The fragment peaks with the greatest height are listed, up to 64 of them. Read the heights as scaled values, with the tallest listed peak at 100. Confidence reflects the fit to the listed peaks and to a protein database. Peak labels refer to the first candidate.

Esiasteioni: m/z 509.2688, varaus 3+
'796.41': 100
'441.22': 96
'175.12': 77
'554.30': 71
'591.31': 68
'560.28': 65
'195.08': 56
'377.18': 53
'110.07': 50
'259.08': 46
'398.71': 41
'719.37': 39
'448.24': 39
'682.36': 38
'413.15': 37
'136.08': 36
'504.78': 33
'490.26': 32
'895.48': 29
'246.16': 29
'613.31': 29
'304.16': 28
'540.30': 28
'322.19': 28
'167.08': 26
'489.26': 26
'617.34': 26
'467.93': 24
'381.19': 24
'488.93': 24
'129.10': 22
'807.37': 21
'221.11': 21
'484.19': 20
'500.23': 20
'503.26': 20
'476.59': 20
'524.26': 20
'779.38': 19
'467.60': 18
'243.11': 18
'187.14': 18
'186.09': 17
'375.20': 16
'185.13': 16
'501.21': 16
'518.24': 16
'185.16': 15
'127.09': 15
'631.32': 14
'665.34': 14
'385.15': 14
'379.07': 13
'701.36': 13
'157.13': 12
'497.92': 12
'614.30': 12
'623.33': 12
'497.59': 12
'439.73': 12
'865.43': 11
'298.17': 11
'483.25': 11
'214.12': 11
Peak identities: y1 +R = 175.12; y2 +E = 304.16; y3 +H = 441.22; y3^2 = 221.11; y4 +L = 554.30; y5 +Q = 682.36; y6 +N = 796.41; y6^2 = 398.71; y7 +V = 895.48; y7^2 = 448.24; y8^2 +L = 504.78; y9^2 +A = 540.30; b4 = 518.24; b5 +L = 631.32; y5-NH3 = 665.34; y6-NH3 = 779.38; y7-NH3^2 = 439.73; y10-NH3^2 = 617.34; b2-NH3 = 259.08; b4-H2O = 500.23; b4-NH3 = 501.21; b5-H2O = 613.31; b5-NH3 = 614.30; precursor-H2O^3 = 503.26; int(AL-CO) = 157.13; int(AL) = 185.13; int(VN) = 214.12; int(NQ) = 243.11; imm H = 110.07
Ranked matches:
1. QM(ox)K(carb)ALVNQLHER	0.85
Modified residues: oxidation on M2 and carbamylation on K3
Molecular formula: C63H108N22O20S
Theoretical neutral mass: 1524.7831 Da
Error: +1.0 ppm
Backbone bonds with an ion: 9 of 11
Protein match: Methylcrotonoyl-CoA carboxylase beta chain, mitochondrial (MCCC2, Q9HCC0)
Precursor neutral mass: 1524.785 Da

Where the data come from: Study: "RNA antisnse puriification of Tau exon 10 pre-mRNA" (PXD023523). Source organism: Homo sapiens. Conditions of this sample: strain: SH-SY5Y; material: cells; genotype: stably expressing Tau minigene; treatment: GAPDH mRNA probe pull-down (control); extract: RNA antisense purification after UV crosslinking. Peptides were produced with trypsin as the protease. Mass spectrometer Q Exactive HF, fragmentation HCD.